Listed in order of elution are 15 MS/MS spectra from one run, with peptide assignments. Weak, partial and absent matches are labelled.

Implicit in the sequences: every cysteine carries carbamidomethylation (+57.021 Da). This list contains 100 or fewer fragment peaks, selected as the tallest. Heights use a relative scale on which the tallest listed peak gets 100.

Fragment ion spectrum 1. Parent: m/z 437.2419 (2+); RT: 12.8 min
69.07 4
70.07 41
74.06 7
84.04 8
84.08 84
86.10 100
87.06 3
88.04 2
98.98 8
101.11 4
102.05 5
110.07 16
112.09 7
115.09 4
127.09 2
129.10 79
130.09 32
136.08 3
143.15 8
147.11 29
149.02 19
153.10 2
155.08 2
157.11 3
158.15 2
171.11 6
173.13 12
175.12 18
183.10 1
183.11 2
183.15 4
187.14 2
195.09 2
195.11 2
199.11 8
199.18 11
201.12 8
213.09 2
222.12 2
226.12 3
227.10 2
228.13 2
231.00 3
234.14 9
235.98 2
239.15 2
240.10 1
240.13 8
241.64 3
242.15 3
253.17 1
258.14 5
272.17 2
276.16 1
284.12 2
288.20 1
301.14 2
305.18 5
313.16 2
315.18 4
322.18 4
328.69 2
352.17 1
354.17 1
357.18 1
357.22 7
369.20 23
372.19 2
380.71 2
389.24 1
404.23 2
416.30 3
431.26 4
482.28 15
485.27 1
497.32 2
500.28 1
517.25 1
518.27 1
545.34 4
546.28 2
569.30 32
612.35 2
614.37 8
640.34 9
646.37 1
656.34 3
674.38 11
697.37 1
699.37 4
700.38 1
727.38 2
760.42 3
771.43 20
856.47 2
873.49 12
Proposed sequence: SLRPDASK (confident, 99%)
Annotated peaks:
ion	m/z
Imm-P	70.07
Imm-K-NH3	84.08
Imm-L/I	86.10
Imm-D	88.04
Imm-K	101.11
Imm-R-NH3	112.09
y1-H2O+	129.10
y1-NH3+	130.09
y1+	147.11
a2+	173.13
b2-H2O+	183.11
b2+	201.12
y2+	234.14
b5-H2O++	276.16
int PDA	284.12
y3+	305.18
b3+	357.22
y5+	517.25
b5+	569.30
a6+	612.35
b6+	640.34
y6-NH3+	656.34
b7+	727.38

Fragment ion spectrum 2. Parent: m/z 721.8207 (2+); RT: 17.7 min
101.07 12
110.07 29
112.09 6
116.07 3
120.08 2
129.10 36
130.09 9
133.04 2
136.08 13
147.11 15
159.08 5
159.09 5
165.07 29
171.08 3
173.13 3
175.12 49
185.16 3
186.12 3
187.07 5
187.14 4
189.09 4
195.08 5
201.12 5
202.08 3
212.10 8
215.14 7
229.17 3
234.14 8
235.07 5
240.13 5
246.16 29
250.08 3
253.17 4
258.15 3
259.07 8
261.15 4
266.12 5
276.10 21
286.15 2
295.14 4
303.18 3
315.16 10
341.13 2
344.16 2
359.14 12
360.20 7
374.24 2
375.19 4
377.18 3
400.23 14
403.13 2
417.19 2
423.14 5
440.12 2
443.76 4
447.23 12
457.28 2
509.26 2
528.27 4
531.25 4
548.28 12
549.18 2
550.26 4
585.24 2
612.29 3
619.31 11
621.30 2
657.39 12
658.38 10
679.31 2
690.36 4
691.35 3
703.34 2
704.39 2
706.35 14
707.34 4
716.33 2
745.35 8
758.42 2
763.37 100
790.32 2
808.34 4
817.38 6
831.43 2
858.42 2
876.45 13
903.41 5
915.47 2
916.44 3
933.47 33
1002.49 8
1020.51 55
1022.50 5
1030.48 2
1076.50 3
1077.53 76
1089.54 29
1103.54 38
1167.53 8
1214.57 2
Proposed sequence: M(+15.99)QM(+15.99)SGIGSATSGQR (confident, 99%)
Annotated peaks:
ion	m/z
Imm-Q	101.07
Imm-R-NH3	112.09
y1+	175.12
b2-CH4SO+	212.10
int SGI-H2O	240.13
int SGI	258.15
b2-NH3+	259.07
b2+	276.10
y2-NH3+	286.15
y2+	303.18
int SGIG	315.16
b3-CH4SO+	359.14
y3+	360.20
b3+	423.14
y4+	447.23
y5-NH3+	531.25
y5+	548.28
b5-H2O+	549.18
y6+	619.31
y7+	706.35
y8-H2O+	745.35
y8+	763.37
y9+	876.45
y10-H2O+	915.47
y10-NH3+	916.44
y10+	933.47
y11-H2O+	1002.49
y11+	1020.51
y12-CH4SO+	1103.54
y12+	1167.53

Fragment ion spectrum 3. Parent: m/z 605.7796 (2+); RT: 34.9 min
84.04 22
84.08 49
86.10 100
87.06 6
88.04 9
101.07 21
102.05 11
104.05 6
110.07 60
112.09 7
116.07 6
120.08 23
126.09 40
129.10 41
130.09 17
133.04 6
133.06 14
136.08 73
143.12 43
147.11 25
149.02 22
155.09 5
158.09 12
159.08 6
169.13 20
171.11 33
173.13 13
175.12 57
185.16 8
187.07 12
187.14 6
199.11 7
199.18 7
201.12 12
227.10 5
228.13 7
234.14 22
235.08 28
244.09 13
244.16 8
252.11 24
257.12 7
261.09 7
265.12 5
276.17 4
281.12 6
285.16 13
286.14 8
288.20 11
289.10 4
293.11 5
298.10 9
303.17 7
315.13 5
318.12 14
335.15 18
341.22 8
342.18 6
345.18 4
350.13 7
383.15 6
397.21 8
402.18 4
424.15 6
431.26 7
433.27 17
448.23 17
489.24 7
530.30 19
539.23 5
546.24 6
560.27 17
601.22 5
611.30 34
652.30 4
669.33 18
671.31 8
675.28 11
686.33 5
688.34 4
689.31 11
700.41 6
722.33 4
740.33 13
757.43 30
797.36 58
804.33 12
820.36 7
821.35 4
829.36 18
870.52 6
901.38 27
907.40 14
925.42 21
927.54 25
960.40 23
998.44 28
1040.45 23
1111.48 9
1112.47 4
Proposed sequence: VADQGEYICR (confident, 99%)
Annotated peaks:
ion	m/z
Imm-E-H2O	84.04
Imm-L/I	86.10
Imm-D	88.04
Imm-Q	101.07
Imm-E	102.05
Imm-R-NH3	112.09
Imm-C(cam)	133.04
Imm-Y	136.08
a2+	143.12
y1-NH3+	158.09
b2+	171.11
y1+	175.12
b3+	286.14
int ADQ	315.13
y2-NH3+	318.12
y2+	335.15
int GEY	350.13
y3+	448.23
y4+	611.30
y5-H2O+	722.33
y5+	740.33
y6+	797.36
y7+	925.42
y8+	1040.45
y9+	1111.48
Looks chimeric with: NHMCPSYFR, 2+, precursor 606.26. Ions: b2+ 252.11, b3+ 383.15, y5+ 669.33, y6+ 829.36, y7+ 960.40

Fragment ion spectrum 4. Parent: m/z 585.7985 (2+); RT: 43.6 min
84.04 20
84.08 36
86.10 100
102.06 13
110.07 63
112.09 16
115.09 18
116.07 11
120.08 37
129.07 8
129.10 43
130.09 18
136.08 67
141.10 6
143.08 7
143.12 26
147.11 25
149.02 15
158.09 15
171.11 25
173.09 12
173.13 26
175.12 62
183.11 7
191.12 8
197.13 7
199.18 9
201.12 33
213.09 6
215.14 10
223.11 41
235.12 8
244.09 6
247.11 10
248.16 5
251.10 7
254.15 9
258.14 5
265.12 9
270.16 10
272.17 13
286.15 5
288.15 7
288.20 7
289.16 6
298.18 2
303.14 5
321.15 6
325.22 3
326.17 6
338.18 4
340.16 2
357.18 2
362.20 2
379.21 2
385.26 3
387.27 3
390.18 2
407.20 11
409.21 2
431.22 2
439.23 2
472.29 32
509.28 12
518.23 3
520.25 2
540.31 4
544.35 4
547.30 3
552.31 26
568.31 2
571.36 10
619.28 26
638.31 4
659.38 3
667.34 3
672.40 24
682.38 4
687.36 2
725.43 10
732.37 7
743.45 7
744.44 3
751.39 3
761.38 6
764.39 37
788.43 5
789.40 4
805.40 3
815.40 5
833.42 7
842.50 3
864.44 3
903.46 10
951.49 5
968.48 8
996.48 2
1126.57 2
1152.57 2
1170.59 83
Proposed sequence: SYRPDLTYR (confident, 99%)
Annotated peaks:
ion	m/z
Imm-L/I	86.10
Imm-R-NH3	112.09
Imm-Y	136.08
y1-NH3+	158.09
y1+	175.12
a2+	223.11
b2+	251.10
y2-NH3+	321.15
int PDL	326.17
y2+	338.18
a3+	379.21
b3-NH3+	390.18
b3+	407.20
y3+	439.23
y4+	552.31
b5+	619.28
y5+	667.34
b6+	732.37
y6+	764.39
b7-H2O+	815.40
b7+	833.42
y7-NH3+	903.46
a8+	968.48
b8+	996.48
prec+	1170.59

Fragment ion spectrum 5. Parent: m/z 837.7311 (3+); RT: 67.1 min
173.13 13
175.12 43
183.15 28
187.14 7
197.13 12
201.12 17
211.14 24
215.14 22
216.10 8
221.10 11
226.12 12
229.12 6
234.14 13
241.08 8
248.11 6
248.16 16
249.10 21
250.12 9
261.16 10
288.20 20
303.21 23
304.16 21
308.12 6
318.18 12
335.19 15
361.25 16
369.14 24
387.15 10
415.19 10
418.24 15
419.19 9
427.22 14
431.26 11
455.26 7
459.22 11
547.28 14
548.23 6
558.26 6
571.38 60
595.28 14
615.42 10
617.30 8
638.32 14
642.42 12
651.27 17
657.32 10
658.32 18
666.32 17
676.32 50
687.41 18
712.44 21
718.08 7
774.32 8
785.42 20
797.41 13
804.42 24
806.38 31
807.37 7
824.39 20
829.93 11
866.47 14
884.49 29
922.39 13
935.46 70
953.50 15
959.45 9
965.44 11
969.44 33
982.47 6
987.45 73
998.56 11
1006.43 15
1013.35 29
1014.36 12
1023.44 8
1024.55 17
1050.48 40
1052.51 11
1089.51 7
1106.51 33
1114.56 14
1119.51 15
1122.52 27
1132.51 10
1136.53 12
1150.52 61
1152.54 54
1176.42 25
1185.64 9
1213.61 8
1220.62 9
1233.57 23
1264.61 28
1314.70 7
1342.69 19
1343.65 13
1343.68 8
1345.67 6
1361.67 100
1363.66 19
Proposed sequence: GLTGEHAGTYYPLTDMKEEDRK (confident, 99%)
Annotated peaks:
ion	m/z
y2+	303.21
y3+	418.24
int PLTD	427.22
y4+	547.28
int PLTDM	558.26
b6+	595.28
a7+	638.32
y5-H2O+	658.32
b7+	666.32
y5+	676.32
y6+	804.42
b9-H2O+	806.38
b9+	824.39
y7+	935.46
a10+	959.45
b10-H2O+	969.44
b10+	987.45
y8+	1050.48
a11+	1122.52
b11-H2O+	1132.51
b11+	1150.52
y10+	1264.61
y11-H2O+	1343.65
y11+	1361.67

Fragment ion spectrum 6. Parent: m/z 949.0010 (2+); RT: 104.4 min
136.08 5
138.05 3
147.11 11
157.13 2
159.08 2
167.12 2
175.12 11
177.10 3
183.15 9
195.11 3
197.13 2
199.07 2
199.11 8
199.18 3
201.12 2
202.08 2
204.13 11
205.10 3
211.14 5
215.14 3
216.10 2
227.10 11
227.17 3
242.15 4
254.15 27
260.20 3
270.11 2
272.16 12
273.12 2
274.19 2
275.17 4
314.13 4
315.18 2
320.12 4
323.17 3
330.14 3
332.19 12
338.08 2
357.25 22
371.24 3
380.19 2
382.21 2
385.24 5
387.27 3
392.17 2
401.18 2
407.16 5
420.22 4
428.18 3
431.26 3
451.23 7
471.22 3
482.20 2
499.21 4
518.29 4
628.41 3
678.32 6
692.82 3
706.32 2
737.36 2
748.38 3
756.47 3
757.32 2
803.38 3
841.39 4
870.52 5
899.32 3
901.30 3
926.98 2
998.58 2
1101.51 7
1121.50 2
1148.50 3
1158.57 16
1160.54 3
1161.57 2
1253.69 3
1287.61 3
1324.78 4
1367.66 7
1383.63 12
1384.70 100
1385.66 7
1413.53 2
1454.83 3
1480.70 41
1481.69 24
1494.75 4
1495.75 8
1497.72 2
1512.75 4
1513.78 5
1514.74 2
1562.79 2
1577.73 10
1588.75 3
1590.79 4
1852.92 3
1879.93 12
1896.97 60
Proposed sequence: ASLLQPECQNQQLLVR (confident, 99%)
Annotated peaks:
ion	m/z
b2+	159.08
y1+	175.12
b3-H2O+	254.15
b3+	272.16
y2+	274.19
a4+	357.25
b4+	385.24
y3+	387.27
y5+	628.41
y6+	756.47
y7+	870.52
y8+	998.58
y11-NH3+	1367.66
y11+	1384.70
y12-H2O+	1494.75
y12-NH3+	1495.75
y12+	1512.75

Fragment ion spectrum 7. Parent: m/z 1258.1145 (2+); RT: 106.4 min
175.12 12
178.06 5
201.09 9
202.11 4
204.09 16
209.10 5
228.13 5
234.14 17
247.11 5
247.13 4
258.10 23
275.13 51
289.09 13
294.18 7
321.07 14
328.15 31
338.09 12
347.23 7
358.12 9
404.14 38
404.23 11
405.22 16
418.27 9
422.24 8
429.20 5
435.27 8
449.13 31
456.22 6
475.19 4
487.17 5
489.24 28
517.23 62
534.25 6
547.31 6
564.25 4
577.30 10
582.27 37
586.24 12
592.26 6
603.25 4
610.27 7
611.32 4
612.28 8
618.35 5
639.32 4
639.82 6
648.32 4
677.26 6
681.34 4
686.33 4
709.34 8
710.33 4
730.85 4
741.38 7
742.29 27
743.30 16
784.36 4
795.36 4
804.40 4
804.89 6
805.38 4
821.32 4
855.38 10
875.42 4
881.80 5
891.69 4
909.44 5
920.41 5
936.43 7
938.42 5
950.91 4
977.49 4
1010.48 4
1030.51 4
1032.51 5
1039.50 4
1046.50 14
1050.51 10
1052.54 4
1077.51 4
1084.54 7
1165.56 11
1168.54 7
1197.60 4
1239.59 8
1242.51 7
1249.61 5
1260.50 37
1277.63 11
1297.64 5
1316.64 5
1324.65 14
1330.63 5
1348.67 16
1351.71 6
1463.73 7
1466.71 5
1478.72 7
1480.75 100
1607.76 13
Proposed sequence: HHATYVNNLNIAEEQYAEAISK (confident, 99%)
Annotated peaks:
ion	m/z
y2+	234.14
a2+	247.13
b2+	275.13
b3-H2O+	328.15
y3+	347.23
y4+	418.27
b4-H2O+	429.20
int NNLN	456.22
y5+	547.31
b5-H2O+	592.26
b5+	610.27
y6+	618.35
b11++	639.32
b6+	709.34
b13-NH3++	730.85
b14-NH3++	795.36
b7-H2O+	805.38
b8-NH3+	920.41
b9-H2O+	1032.51
b9+	1050.51
prec-NH3++	1249.61
b11+	1277.63
b12+	1348.67

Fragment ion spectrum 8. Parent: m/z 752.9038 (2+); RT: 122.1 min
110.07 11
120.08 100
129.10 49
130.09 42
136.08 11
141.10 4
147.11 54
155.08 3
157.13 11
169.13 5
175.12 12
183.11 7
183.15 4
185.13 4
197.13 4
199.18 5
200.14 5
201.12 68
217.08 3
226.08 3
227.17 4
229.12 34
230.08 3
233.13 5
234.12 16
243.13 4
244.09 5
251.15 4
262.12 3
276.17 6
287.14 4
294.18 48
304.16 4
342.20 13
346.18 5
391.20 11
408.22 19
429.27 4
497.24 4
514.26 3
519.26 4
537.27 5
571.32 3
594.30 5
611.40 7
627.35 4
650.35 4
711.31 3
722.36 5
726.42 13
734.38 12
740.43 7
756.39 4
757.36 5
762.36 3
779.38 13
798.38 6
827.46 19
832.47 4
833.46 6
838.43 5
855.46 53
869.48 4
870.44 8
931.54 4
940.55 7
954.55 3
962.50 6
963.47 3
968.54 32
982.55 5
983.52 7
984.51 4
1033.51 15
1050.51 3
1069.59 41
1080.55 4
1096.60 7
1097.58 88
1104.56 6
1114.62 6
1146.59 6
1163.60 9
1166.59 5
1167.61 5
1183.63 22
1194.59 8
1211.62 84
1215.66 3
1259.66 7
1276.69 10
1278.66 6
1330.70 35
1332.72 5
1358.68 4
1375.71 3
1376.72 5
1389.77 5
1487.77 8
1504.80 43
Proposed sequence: DIILRDELENFK (confident, 99%)
Annotated peaks:
ion	m/z
Imm-F	120.08
y1-H2O+	129.10
y1-NH3+	130.09
y1+	147.11
int II-CO	199.18
a2+	201.12
int EN-H2O	226.08
int II	227.17
b2+	229.12
int NF-CO	234.12
int EL	243.13
int EN	244.09
int NF	262.12
y2-H2O+	276.17
y2+	294.18
b3+	342.20
y3-NH3+	391.20
y3+	408.22
int LRDE	514.26
y4-H2O+	519.26
y4+	537.27
y5+	650.35
b6+	726.42
y6-NH3+	762.36
a7+	827.46
b7-NH3+	838.43
b7+	855.46
a8+	940.55
b8+	968.54
y8+	1050.51
a9+	1069.59
b9-NH3+	1080.55
b9+	1097.58
y9-NH3+	1146.59
y9+	1163.60
a10+	1183.63
b10-NH3+	1194.59
b10+	1211.62
y10-NH3+	1259.66
y10+	1276.69
a11+	1330.70
b11+	1358.68
y11+	1389.77
prec+	1504.80

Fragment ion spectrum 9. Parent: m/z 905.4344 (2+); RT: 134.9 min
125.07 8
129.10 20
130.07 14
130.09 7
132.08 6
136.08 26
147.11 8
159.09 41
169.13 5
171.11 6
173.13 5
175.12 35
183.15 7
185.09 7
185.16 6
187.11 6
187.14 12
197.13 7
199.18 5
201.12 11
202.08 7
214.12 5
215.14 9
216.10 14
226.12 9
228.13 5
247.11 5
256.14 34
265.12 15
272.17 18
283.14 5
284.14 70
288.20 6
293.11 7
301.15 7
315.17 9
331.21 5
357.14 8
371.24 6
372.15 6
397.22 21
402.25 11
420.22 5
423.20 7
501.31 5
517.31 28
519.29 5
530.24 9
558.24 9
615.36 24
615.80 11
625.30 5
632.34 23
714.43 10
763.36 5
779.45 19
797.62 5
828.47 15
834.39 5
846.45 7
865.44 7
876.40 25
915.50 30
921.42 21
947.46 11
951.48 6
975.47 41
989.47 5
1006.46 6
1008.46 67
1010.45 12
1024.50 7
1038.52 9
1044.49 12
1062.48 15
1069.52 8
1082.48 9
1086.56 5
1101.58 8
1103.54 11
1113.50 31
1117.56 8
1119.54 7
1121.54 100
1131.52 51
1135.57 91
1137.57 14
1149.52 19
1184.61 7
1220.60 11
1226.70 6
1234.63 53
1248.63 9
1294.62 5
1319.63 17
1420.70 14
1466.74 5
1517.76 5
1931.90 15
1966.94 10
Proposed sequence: EYPWILSSSDDQTIR (confident, 99%)
Annotated peaks:
ion	m/z
Imm-Y	136.08
Imm-W	159.09
y1+	175.12
a2+	265.12
y2+	288.20
b2+	293.11
y3-H2O+	371.24
b3-H2O+	372.15
int PWI	397.22
y4+	517.31
y5+	632.34
y7+	834.39
y8+	921.42
y9+	1008.46
y10-H2O+	1103.54
y10+	1121.54
y11+	1234.63
y12+	1420.70
y13+	1517.76

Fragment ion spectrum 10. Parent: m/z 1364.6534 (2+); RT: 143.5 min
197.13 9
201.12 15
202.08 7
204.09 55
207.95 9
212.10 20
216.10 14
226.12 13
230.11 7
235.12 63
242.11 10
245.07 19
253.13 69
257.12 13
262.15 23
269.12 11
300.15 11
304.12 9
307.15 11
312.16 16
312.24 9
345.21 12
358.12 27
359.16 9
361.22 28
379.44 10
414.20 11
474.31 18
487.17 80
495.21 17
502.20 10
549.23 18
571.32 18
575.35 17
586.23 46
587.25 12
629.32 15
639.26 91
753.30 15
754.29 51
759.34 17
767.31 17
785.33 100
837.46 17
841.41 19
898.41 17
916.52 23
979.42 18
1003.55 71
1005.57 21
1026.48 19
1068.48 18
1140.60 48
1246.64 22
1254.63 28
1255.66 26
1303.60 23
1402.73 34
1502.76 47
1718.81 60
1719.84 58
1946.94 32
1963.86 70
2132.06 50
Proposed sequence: GAGYTFGQDISETFNHSNNLTLVSR (fairly confident, 90%)
Annotated peaks:
ion	m/z
y2+	262.15
y3+	361.22
y4+	474.31
y5+	575.35
y8+	916.52
y9+	1003.55
b20-H2O++	1068.48
y10+	1140.60
y11+	1254.63
y13+	1502.76
y15+	1718.81
y17+	1946.94
y19+	2132.06

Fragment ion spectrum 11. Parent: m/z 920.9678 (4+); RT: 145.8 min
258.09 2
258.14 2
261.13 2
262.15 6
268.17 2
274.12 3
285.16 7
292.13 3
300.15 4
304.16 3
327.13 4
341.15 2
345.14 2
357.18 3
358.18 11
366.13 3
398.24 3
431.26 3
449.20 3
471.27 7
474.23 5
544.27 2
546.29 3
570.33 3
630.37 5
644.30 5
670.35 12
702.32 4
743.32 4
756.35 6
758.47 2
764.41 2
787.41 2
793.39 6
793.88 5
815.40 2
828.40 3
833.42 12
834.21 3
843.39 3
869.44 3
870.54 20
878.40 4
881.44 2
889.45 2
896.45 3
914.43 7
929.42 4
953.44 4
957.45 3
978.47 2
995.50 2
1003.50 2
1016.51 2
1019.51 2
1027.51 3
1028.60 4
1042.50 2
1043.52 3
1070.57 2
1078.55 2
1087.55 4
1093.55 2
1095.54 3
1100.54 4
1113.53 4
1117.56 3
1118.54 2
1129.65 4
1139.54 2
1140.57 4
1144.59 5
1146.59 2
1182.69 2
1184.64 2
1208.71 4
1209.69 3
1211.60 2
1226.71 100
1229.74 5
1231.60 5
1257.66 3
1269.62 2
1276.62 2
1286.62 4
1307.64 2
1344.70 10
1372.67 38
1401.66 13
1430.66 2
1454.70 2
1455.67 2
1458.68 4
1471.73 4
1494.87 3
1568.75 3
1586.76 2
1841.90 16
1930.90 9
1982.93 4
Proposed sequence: NTEKPLAYTHMDIASSNGPCPGIPTGTPILTLASR (fairly confident, 90%)
Annotated peaks:
ion	m/z
y2+	262.15
int PGI	268.17
int DIA	300.15
b3-H2O+	327.13
b3+	345.14
int PTGT	357.18
int PLAYT	546.29
b18+++	644.30
b14++	793.39
b15-NH3++	828.40
y8+	870.54
b18-NH3++	957.45
y10+	1028.60
y11+	1129.65
b33+++	1140.57
y12-H2O+	1208.71
y12-NH3+	1209.69
y12+	1226.71
b24++	1276.62
b11+	1286.62
b12+	1401.66
b28++	1454.70
b14-NH3+	1568.75
b18+	1930.90

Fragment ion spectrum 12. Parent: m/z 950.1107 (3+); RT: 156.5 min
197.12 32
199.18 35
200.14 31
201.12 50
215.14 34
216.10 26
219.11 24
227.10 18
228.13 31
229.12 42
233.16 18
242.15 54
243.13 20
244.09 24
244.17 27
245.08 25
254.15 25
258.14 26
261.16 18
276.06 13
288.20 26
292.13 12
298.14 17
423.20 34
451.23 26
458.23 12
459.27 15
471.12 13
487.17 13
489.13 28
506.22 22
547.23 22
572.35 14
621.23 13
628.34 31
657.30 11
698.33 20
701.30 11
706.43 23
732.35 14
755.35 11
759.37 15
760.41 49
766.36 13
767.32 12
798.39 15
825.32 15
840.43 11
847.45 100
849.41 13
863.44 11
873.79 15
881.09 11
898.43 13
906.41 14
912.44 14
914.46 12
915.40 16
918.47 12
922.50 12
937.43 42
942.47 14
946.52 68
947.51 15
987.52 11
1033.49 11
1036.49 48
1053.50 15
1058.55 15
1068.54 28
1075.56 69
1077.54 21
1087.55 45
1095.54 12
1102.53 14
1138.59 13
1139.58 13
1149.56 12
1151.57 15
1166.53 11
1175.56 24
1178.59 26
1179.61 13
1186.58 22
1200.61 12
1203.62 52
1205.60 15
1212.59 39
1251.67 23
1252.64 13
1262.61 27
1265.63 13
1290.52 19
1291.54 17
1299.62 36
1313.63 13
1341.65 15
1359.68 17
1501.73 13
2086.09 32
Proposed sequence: ITNDAREDEMDQNLQEVSGMIGNLR (fairly confident, 90%)
Annotated peaks:
ion	m/z
b2-H2O+	197.12
b2+	215.14
y2+	288.20
y4+	459.27
y5+	572.35
b12-NH3++	701.30
y7+	760.41
y8+	847.45
b8+	915.40
y9+	946.52
y10-NH3+	1058.55
y10+	1075.56
y11-NH3+	1186.58
y11+	1203.62
b11+	1290.52

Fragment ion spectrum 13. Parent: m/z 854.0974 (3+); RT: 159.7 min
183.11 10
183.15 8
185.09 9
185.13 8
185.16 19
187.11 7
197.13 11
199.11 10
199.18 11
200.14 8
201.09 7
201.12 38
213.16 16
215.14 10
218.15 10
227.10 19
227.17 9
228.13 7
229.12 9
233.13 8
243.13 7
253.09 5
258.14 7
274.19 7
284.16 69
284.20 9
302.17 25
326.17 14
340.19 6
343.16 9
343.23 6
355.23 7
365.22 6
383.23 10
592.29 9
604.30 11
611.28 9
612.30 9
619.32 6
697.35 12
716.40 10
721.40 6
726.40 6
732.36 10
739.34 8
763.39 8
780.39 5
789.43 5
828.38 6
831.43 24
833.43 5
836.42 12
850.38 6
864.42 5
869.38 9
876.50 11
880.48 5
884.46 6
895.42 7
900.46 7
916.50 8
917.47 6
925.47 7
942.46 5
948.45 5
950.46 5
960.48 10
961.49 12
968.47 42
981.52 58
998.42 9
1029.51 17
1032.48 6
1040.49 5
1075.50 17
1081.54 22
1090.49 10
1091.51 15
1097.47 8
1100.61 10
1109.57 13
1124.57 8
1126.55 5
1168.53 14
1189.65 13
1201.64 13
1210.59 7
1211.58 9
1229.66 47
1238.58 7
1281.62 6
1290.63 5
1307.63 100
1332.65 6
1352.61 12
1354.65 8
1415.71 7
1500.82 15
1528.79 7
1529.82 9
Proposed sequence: YAIDRPSLIAEWLHDSM(+15.99)AGLGTK (fairly confident, 90%)
Annotated peaks:
ion	m/z
y4-NH3++	201.12
b5+	619.32
y8+	780.39
b14++	833.43
y9+	895.42
b8+	916.50
b16-H2O++	925.47
y10+	1032.48
b10+	1100.61
b11+	1229.66
b12+	1415.71
a13+	1500.82
b13+	1528.79

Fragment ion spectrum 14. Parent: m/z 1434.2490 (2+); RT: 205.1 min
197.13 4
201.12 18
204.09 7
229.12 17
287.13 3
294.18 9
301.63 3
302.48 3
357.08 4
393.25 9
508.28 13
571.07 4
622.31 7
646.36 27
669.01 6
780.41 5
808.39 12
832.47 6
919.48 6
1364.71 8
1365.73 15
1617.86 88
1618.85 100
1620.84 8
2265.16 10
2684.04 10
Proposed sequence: DILTPPVVDNWPGVSSSALSSVPNFLR (tentative, 60%)
Annotated peaks:
ion	m/z
int PV	197.13
a2+	201.12
b2+	229.12
int PPV	294.18
int PPVV	393.25
int PPVVD	508.28
int PPVVDN	622.31
y5+	646.36
y7+	832.47
y13+	1364.71
y16+	1617.86
y16+ M+1	1618.85

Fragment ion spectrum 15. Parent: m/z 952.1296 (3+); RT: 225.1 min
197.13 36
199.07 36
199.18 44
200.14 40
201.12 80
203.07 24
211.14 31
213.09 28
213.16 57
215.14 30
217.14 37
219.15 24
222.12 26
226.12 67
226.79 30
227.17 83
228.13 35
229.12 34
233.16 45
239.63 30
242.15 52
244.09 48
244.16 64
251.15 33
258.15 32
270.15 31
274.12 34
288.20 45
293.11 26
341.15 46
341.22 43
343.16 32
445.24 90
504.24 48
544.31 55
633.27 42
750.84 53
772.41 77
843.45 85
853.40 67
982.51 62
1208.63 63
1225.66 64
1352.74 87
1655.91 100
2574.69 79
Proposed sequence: LINLDADM(+15.99)FSQMAVDALM(+15.99)AVEVSGGPK (doubtful, 35%); LINLDADMFSQM(+15.99)AVDALM(+15.99)AVEVSGGPK (doubtful, 30%); LINLDADM(+15.99)FSQM(+15.99)AVDALMAVEVSGGPK (doubtful, 25%)
Annotated peaks under the best match:
ion	m/z
a2+	199.18
b2+	227.17
y2+	244.16
b3+	341.22
int NLD	343.16
y5+	445.24
y6+	544.31
y8+	772.41
y9+	843.45

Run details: Origin (species): Schistosoma mansoni. Sample details: material: male head; time: adult, 45 days after mouse infection; sex: male. Protease for the digest: trypsin.